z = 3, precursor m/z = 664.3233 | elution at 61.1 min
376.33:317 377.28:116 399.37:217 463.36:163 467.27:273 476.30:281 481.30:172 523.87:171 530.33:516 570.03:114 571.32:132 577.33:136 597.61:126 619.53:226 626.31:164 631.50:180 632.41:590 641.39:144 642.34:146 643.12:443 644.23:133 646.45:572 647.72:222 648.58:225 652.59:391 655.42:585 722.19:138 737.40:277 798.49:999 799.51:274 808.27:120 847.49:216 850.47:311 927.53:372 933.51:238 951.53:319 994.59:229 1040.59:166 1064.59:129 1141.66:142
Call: (tmt)-TMDC(cam)ITLEGDQVSHR 0.99
Elemental formula: C78[13C]4H136N23[15N]O29S2
Calculated monoisotopic mass: 1989.9451 Da
Precursor error: +1.5 ppm
Explained intensity: 39%
Cleavages seen: 7 of 14
Protein: Structural maintenance of chromosomes protein 3 (SMC3, Q9UQE7)
Protein's organism: Homo sapiens
Peptide ends: one end was not made by the enzyme
Residues whose order the peaks leave open: T1-D3, G9-V12, S13-R15
Identified fragments:
399.37  y3
798.49  y7
927.53  y8
1040.59  y9
1141.66  y10
571.32  y10++
577.33  b3
737.40  b4
850.47  b5
951.53  b6
1064.59  b7
597.61  b8++
481.30  y4-NH3
933.51  b6-H2O
523.87  b7-H2O++
799.51  y7 iso1

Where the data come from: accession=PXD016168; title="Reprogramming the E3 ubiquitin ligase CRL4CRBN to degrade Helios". The sample was prepared from Homo sapiens. Sample details: run type: fraction series; strain: Jurkat; material: cells; health: T-cell acute lymphoblastic leukemia cell line; time: 4 hours; tmt channels: vehicle (DMSO) x3, ALV1 1 µM, ALV2 1 µM; fraction: 13. Protease: trypsin. For these measurements the instrument was Orbitrap Fusion Lumos and fragmentation was done by CID. Fragment m/z values are accurate only to about 0.5.